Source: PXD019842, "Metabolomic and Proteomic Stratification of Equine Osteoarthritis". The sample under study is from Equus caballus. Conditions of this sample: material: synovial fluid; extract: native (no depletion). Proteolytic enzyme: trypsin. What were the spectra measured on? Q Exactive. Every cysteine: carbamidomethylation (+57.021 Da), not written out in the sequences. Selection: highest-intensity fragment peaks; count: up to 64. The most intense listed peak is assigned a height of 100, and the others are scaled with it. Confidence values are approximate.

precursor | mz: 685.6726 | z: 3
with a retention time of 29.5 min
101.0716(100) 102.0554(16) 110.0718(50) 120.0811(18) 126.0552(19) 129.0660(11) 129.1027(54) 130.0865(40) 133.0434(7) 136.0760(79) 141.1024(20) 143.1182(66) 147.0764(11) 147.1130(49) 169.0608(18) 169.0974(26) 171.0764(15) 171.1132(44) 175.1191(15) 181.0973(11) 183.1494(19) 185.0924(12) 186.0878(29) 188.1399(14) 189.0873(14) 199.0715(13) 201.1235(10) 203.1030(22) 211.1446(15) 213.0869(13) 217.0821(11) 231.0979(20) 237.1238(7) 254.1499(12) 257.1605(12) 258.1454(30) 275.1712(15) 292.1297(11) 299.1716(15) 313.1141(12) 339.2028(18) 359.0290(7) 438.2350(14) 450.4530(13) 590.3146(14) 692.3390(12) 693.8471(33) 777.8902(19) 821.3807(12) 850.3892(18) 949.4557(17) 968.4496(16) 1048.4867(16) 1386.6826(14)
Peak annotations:
- y1 +K, 147.1130
- y2 +Q, 275.1712
- y3 +Y, 438.2350
- y8, 1048.4867
- y11 +PLQ, 1386.6826
- y11^2, 693.8471
- y13^2 +PA, 777.8902
- b2 +LG, 171.1132
- b3 +Q, 299.1716
- y1-H2O, 129.1027
- y1-NH3, 130.0865
- y2-H2O, 257.1605
- y2-NH3, 258.1454
- a2, 143.1182
- int(PA-CO), 141.1024
- int(PA), 169.0974
- int(PL-CO), 183.1494
- int(DP-CO), 185.0924
- int(GQ), 186.0878
- int(PL), 211.1446
- int(DP), 213.0869
- int(YQ), 292.1297
- int(PLQ), 339.2028
- imm Q, 101.0716
- imm H, 110.0718
- imm Y, 136.0760
Rank 1: LGQSDPAPLQHQMDVYQK
Confidence in the match: 0.90
Theoretical neutral mass: 2053.9891 Da; Cleavages seen: 8 of 17